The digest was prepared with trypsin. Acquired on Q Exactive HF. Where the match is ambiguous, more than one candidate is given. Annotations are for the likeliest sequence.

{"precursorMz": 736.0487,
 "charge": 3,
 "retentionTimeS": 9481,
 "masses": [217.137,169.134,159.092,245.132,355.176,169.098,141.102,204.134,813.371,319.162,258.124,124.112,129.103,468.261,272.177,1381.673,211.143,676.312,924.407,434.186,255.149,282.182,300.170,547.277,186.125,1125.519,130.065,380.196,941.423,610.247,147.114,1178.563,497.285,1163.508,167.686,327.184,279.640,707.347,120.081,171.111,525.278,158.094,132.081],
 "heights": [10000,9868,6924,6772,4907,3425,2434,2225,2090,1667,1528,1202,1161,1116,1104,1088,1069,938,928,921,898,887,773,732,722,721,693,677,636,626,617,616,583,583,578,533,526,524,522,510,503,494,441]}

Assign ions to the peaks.
y1-18 (129.103) | internal-PA-28 (141.102) | y1 (147.114) | immonium W (159.092) | internal-PA (169.098) | internal-LG (171.111) | y2-18 (186.125) | y2 (204.134) | internal-LP (211.143) | a2 (217.137) | b2 (245.132) | internal-AW (258.124) | internal-WL-28 (272.177) | internal-LPA (282.182) | internal-WL (300.170) | y3 (319.162) | internal-PAW (355.176) | y4 (434.186) | internal-LPAW (468.261) | internal-PAWLG (525.278) | y5 (547.277) | y6 (676.312) | y7 (813.371) | y8-17 (924.407) | y8 (941.423) | y11-18 (1178.563) | y14 (1381.673)

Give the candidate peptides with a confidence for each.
{"LMLPAWLGAGAALQHEIDN(deam)GK": 0.99}